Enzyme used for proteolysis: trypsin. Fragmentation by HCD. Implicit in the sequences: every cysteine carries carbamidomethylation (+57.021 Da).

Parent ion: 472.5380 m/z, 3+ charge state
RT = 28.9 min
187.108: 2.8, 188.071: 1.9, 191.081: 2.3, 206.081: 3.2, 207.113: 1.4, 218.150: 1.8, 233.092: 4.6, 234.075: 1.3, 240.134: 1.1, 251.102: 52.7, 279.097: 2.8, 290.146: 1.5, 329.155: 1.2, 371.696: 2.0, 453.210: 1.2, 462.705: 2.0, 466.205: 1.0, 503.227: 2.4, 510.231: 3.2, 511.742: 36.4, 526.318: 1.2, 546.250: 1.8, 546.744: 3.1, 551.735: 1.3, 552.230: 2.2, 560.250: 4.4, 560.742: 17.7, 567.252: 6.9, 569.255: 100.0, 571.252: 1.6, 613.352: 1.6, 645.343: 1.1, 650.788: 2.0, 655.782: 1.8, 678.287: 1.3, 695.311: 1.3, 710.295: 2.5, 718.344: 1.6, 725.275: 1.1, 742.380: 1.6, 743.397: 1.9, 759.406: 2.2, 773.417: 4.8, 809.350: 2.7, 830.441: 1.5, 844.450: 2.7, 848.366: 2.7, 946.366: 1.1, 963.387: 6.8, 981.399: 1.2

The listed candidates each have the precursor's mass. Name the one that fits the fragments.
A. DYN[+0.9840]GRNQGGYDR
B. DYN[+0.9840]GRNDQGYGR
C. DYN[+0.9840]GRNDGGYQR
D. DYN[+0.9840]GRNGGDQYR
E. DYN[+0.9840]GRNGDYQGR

A, that is, DYN[+0.9840]GRNQGGYDR. Matched b and y ions: 11 for A, 6 for B, 6 for C, 6 for D and 6 for E.

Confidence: confident
Peak annotations: y2 (290.146), y3 (453.210), y4 (510.231), y5 (567.252), y6 (695.311), y7 (809.350), y9 2+ (511.742), y10 2+ (569.255), y11 2+ (650.788), b2 (279.097), b9 (963.387), y6-NH3 (678.287), y9-NH3 2+ (503.227), y10-H2O 2+ (560.250), y10-NH3 2+ (560.742), b9-NH3 (946.366), a2 (251.102), internal-N[+0.9840]GR (329.155)